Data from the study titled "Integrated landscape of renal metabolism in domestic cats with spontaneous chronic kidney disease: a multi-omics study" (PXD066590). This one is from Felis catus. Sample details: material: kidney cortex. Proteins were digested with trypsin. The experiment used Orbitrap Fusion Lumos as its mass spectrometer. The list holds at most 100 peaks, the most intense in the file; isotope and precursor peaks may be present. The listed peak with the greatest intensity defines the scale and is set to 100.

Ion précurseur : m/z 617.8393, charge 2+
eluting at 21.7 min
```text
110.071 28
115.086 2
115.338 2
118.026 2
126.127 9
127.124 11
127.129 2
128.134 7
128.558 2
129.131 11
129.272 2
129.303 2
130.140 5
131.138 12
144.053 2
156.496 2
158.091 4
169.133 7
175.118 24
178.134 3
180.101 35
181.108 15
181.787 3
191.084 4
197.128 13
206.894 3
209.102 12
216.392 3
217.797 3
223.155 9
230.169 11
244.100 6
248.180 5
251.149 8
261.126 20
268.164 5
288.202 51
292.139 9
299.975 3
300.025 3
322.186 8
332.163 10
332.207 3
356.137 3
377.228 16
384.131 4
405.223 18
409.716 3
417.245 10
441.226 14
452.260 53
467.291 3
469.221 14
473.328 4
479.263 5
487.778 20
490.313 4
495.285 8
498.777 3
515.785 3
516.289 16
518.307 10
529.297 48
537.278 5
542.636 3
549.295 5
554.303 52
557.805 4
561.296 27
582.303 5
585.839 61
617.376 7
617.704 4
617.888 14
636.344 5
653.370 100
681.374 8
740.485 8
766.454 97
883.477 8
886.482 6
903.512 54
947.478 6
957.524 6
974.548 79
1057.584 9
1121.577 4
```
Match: IM[Oxidation]AHLVHELR (99%)
Mods: oxidation on M2
Theoretical neutral mass: 1233.6652 Da
Precursor mass error: -0.9 ppm
Explained intensity: 82%
Bond coverage: 9 of 9
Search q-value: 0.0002
Source protein: Acetyl-CoA acyltransferase 2 (ACAA2, A0ABI7Y556)
Protein positions: 361-370
Species: Felis catus
Measured neutral mass: 1233.664 Da
Residues the ladder does not order: none
Interpreted peaks:
mz,ion
175.12,y1
288.20,y2
417.25,y3
554.30,y4
653.37,y5
766.45,y6
903.51,y7
452.26,y7 2+
974.55,y8
487.78,y8 2+
1121.58,y9
561.30,y9 2+
261.13,b2
332.16,b3
469.22,b4
582.30,b5
681.37,b6
409.72,b7 2+
947.48,b8
158.09,y1-NH3
537.28,y4-NH3
636.34,y5-NH3
886.48,y7-NH3
957.52,y8-NH3
479.26,y8-NH3 2+
1057.58,y9-CH4SO
529.30,y9-CH4SO 2+
197.13,b2-CH4SO
268.16,b3-CH4SO
405.22,b4-CH4SO
518.31,b5-CH4SO
617.38,b6-CH4SO
883.48,b8-CH4SO
441.23,a4
585.84,prec-CH4SO 2+
181.11,AH-CO internal
209.10,AH internal
223.16,HL-CO internal
251.15,HL internal
322.19,AHL internal
356.14,M[Oxidation]AH internal
110.07,H immonium
126.13,reporter
127.12,reporter
127.13,reporter
128.13,reporter
129.13,reporter
130.14,reporter
131.14,reporter